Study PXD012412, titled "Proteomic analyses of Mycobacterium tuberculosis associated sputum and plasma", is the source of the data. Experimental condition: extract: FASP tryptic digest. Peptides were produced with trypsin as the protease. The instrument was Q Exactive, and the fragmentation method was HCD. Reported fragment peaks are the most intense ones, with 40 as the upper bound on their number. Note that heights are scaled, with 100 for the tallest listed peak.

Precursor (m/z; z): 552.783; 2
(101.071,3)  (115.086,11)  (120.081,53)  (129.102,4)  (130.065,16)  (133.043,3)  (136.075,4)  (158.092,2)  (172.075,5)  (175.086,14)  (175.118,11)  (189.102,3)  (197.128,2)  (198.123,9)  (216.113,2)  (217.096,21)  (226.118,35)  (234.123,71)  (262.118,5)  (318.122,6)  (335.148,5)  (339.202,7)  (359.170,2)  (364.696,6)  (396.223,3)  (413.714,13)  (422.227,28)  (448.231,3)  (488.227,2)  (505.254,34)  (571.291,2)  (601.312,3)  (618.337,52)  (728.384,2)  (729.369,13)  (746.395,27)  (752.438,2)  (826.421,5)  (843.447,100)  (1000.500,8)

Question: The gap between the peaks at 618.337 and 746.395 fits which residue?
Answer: It works out to 128.058, which fits glutamine (Q) (residue mass 128.059).

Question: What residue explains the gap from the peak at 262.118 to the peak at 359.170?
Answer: The residue matching the gap of 97.052 is proline (P), residue mass 97.053.

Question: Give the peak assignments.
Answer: y1 +R = 175.12, y2 +C[Carbamidomethyl] = 335.15, y3 +L = 448.23, y4 +G = 505.25, y5 +L = 618.34, y6 +Q = 746.40, y7 +P = 843.45, y7^2 = 422.23, b2 +NF = 262.12, b3 +P = 359.17, y1-17 = 158.09, y2-17 = 318.12, y4-17 = 488.23, y5-17 = 601.31, y6-17 = 729.37, y7-17 = 826.42, y7-17^2 = 413.71, a2 = 234.12, int PQ-28 = 198.12, int PQ = 226.12, int PQL = 339.20, int PQLG = 396.22, Q immonium = 101.07, F immonium = 120.08, C(cam) immonium = 133.04

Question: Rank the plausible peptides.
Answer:
  NFPQLGLC[Carbamidomethyl]R | 99%

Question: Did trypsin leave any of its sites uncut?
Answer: Missed sites: 0.

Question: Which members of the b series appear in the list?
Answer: b2 and b3.

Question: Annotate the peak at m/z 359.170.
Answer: m/z 359.170 is due to b3, that is, the first 3 residues (NFP), charge 1+.